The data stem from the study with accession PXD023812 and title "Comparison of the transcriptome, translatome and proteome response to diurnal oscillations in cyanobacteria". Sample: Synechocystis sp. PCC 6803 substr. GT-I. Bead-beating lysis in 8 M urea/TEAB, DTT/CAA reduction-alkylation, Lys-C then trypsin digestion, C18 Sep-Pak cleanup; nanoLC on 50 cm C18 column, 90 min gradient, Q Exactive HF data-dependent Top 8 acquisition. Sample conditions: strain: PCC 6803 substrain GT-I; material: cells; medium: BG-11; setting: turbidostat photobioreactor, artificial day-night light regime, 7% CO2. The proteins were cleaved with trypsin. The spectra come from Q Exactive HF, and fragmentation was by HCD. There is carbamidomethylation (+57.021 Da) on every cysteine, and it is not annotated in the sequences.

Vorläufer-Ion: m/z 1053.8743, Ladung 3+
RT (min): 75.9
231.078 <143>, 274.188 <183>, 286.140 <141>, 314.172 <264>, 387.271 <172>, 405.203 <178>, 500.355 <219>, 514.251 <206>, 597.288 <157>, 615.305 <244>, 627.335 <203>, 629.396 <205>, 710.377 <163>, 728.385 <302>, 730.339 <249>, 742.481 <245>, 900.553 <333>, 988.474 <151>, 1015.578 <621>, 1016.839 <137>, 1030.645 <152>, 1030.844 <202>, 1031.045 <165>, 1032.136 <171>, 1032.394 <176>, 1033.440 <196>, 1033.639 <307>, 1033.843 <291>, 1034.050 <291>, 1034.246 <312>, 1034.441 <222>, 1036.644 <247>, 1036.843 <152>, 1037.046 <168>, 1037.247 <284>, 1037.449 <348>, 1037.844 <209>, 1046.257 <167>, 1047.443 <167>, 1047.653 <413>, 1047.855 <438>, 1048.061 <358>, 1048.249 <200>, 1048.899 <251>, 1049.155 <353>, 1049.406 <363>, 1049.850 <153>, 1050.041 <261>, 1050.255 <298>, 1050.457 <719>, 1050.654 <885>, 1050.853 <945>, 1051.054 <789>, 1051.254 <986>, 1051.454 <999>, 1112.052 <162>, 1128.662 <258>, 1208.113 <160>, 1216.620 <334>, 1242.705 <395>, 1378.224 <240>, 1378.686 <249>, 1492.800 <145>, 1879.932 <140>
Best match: AELEALTPIVN[Deamidated]QANSDSYNLDSALELLVR (confidence 55%) / AELEALTPIVNQAN[Deamidated]SDSYNLDSALELLVR (confidence 25%) / AELEALTPIVNQ[Deamidated]ANSDSYNLDSALELLVR (confidence 10%)
Interpreted peaks under the best match:
- y(2), 274.188
- b(3), 314.172
- y(3), 387.271
- y(4), 500.355
- b(5), 514.251
- b(6), 627.335
- y(5), 629.396
- b(7)-H2O, 710.377
- b(7), 728.385
- y(6), 742.481
- y(8), 900.553
- y(9), 1015.578
- y(10), 1128.662
- y(22)-NH3++, 1208.113
- y(22)++, 1216.620
- y(11), 1242.705
- y(13), 1492.800
- y(17), 1879.932